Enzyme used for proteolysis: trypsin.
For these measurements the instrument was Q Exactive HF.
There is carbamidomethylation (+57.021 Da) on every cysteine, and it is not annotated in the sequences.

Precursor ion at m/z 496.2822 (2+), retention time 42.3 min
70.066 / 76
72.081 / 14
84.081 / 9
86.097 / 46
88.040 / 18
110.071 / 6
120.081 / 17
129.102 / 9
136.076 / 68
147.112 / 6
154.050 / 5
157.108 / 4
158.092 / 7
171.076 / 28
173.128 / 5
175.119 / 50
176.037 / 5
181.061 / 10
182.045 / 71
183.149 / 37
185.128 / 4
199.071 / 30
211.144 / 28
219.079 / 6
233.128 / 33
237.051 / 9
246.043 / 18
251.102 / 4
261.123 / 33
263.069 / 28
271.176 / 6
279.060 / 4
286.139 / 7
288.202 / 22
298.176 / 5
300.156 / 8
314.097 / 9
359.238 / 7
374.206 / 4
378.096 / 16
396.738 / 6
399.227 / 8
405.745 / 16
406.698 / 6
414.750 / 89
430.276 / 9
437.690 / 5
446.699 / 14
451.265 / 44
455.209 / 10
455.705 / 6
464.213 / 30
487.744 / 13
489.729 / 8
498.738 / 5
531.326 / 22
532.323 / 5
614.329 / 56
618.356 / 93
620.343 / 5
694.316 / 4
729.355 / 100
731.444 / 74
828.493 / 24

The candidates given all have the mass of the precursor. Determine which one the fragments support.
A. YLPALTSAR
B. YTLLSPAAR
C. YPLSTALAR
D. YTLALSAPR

Chosen: C (YPLSTALAR).

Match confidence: 0.95
Ions assigned:
175.12  y1
359.24  y3
430.28  y4
531.33  y5
618.36  y6
731.44  y7
828.49  y8
414.75  y8++
261.12  b2
374.21  b3
157.11  y1-H2O
158.09  y1-NH3
405.75  y8-H2O++
233.13  a2
183.15  PL-CO internal
185.13  AL internal
211.14  PL internal
298.18  PLS internal
399.23  PLST internal
70.07  imm P
86.10  imm L/I
136.08  imm Y